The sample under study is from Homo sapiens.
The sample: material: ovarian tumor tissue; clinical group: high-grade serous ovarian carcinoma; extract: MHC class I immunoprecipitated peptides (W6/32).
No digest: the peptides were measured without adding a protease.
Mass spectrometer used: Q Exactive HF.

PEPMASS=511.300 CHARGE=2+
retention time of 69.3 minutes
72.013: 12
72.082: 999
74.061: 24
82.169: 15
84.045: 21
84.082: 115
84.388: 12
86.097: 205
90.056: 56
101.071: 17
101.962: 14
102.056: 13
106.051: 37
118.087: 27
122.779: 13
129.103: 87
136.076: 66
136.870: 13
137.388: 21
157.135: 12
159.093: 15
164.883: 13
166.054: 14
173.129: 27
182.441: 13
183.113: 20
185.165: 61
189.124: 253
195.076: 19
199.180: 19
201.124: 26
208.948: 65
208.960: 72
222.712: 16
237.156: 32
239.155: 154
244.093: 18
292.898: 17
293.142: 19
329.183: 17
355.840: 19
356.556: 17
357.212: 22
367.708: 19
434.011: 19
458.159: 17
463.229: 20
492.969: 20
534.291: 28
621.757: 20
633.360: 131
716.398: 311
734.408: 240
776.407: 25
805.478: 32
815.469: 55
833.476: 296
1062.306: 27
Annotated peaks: 90.06: y1+, 189.12: y2+, 534.29: b4+, 633.36: b5+, 734.41: b6+, 367.71: b6++, 833.48: b7+, 716.40: b6-H2O+, 815.47: b7-H2O+, 805.48: a7+, 173.13: int(VT-CO), 183.11: int(VT-H2O), 201.12: int(VT), 72.08: Imm-V, 74.06: Imm-T, 84.05: Imm-E-H2O, 84.08: Imm-K-NH3, 86.10: Imm-L/I, 102.06: Imm-E, 136.08: Imm-Y
Likeliest peptide: KEYLVTVVA
Reliability: near certain, 99%
Modified residues: none
Elemental formula: C48H80N10O14
Matched intensity: 74%
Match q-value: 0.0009
Species: Homo sapiens
Precursor neutral mass: 1020.585 Da
Order taken from the database: K1-L4